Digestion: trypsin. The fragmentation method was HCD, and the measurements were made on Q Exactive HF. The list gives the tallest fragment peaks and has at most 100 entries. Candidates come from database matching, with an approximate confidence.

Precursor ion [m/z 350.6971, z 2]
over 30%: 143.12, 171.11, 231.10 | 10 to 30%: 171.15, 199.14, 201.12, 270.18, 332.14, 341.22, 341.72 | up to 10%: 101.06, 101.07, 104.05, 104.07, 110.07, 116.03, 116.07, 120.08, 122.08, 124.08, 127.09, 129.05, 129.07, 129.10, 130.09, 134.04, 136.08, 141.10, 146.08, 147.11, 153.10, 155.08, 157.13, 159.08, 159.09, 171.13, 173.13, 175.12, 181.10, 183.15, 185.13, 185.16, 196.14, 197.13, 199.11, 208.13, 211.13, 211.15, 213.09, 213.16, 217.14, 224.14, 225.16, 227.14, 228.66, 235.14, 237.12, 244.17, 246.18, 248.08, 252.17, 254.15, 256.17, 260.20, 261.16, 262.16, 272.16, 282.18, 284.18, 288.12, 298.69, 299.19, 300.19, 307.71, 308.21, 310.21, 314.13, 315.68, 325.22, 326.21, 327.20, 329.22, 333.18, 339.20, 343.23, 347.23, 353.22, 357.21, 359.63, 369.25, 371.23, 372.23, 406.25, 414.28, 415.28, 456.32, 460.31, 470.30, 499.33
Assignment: GIVVTPD
Reliability: 0.90
Calculated mass: 699.3803 Da
Explained intensity: 63%
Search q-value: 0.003
Protein match: Cell surface glycoprotein CD200 receptor 2 (CD200R1L, Q6Q8B3)
Specificity: one end was not made by the enzyme
Residues whose order the peaks leave open: G1-I2
Labelled peaks:
- 116.03: y1-H2O
- 134.04: y1
- 143.12: a2
- 153.10: b2-H2O
- 171.11: b2
- 171.15: VV-CO internal
- 173.13: VT-CO internal
- 181.10: TP-H2O internal
- 185.16: IV-CO internal
- 199.11: TP internal
- 199.14: VV internal
- 201.12: VT internal
- 213.09: y2-H2O
- 213.16: IV internal
- 231.10: y2
- 252.17: b3-H2O
- 270.18: b3
- 282.18: VVT-H2O internal
- 300.19: VVT internal
- 314.13: y3-H2O
- 332.14: y3
- 369.25: b4
- 470.30: b5